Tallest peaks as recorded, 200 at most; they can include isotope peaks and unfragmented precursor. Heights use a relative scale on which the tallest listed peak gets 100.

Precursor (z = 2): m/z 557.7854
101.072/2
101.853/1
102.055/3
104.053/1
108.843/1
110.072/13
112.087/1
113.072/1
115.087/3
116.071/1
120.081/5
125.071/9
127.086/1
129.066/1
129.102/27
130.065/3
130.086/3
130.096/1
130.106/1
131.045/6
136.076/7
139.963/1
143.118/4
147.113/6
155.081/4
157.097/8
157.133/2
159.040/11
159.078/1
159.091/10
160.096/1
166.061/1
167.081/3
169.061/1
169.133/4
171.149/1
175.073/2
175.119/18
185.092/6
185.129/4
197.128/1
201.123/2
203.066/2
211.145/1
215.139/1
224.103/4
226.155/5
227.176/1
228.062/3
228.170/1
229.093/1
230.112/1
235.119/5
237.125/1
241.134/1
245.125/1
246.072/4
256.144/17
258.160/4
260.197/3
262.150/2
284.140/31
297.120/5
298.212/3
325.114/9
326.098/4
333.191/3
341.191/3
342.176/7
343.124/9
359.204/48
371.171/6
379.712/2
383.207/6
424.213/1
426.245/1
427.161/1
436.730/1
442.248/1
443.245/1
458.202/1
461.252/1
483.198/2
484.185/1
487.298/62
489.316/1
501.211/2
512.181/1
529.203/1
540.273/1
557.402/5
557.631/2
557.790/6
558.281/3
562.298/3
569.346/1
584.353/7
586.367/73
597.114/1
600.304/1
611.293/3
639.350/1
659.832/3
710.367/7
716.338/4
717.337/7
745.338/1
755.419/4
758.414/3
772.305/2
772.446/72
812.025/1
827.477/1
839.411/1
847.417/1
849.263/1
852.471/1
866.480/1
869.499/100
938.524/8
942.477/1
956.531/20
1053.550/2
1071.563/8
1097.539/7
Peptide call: (carb)-DSPWVKPSR, probability 90%
Molecular formula: C49H75N15O15
Calculated mass: 1113.5567 Da
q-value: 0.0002
Measured neutral mass: 1113.556 Da
Order taken from the database: none
Explained peaks: y7 = 869.50, y5 = 586.37, y6 = 772.45, y4 = 487.30, y3 = 359.20, internal PW = 284.14, y8 = 956.53, y1 = 175.12, internal PW-CO = 256.14, b1 = 159.04, Imm-W = 159.09, b3 = 343.12, b3-H2O = 325.11, y8-H2O = 938.52, internal SP-CO = 157.10, y3-NH3 = 342.18, a1 = 131.05, internal SP = 185.09, internal SPW = 371.17, internal PWV = 383.21, internal KP = 226.16, y6-NH3 = 755.42, b2 = 246.07, y3-H2O = 341.19, b2-H2O = 228.06, internal SP-H2O = 167.08, y2 = 262.15, a4 = 501.21, b4 = 529.20, internal VK = 228.17, y7-NH3 = 852.47, Imm-R-NH3 = 112.09, y7-H2O^2 = 426.25, y2-NH3 = 245.13, y5-NH3 = 569.35, Imm-W isotope = 160.10

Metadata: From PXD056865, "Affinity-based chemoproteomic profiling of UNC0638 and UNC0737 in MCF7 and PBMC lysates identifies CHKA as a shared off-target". Sample: Homo sapiens. Experimental condition: strain: MCF7; material: whole cell lysate; extract: affinity pull-down on immobilised UNC0965 (biotinylated UNC0638). Digestion: trypsin. Acquired on Q Exactive. The software merged each recognised isotope cluster into one peak at charge 1.